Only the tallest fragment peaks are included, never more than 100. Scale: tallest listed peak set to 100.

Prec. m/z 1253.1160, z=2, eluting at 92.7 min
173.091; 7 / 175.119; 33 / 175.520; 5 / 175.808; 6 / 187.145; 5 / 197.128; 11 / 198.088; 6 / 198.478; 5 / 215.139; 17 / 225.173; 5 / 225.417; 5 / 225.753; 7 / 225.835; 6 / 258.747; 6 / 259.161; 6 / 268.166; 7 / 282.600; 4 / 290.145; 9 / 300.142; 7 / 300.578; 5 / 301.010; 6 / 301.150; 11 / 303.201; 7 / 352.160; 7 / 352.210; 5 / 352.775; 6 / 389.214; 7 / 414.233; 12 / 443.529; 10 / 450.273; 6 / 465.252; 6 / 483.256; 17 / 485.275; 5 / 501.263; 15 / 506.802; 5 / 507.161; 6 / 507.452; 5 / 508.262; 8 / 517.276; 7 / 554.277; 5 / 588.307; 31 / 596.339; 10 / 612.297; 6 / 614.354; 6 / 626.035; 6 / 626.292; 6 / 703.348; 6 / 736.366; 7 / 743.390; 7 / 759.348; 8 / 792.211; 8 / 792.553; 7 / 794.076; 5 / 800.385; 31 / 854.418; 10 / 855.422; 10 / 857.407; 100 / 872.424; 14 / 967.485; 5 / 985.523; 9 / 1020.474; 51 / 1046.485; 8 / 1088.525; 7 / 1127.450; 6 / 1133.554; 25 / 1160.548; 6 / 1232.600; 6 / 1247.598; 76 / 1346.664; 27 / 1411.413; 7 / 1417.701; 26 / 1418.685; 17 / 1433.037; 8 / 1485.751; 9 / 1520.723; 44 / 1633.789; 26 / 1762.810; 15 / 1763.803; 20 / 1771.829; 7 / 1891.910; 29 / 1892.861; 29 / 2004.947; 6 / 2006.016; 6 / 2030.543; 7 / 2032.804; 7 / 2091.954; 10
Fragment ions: 173.091 internal-TA, 175.119 y1, 187.145 a2, 197.128 b2-H2O, 215.139 b2, 268.166 b3-H2O, 290.145 y2, 301.150 internal-TAQ, 389.214 y3, 414.233 b4, 483.256 b5-H2O, 501.263 b5, 517.276 y4, 588.307 y5, 596.339 b6-H2O, 614.354 b6, 743.390 b7, 800.385 y7, 854.418 b8-H2O, 855.422 b8-NH3, 857.407 y8, 872.424 b8, 985.523 b9, 1020.474 y9, 1046.485 y19++, 1088.525 b10, 1133.554 y10, 1247.598 y11, 1346.664 y12, 1417.701 y13, 1485.751 b14, 1520.723 y14, 1633.789 y15, 1762.810 y16, 1763.803 y16 iso1, 1891.910 y17, 2004.947 y18
Likeliest peptide: ITAQSIEELCAVNLYGPDAQVDR
Certainty: 99%
Formula: C107H173N29O38S; Monoisotopic mass: 2504.2217 Da; Protein: DNA-dependent protein kinase catalytic subunit (PRKDC, P78527); Order not shown by the fragments: I1-T2, A3-Q4, P17-D18

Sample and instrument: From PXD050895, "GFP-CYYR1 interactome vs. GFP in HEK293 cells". The specimen is from Homo sapiens. Recorded for this sample: strain: HEK293; material: cell lysate; extract: GFP-Trap affinity pull-down. Digestion enzyme: trypsin. Spectra were recorded on Q Exactive HF-X using HCD fragmentation.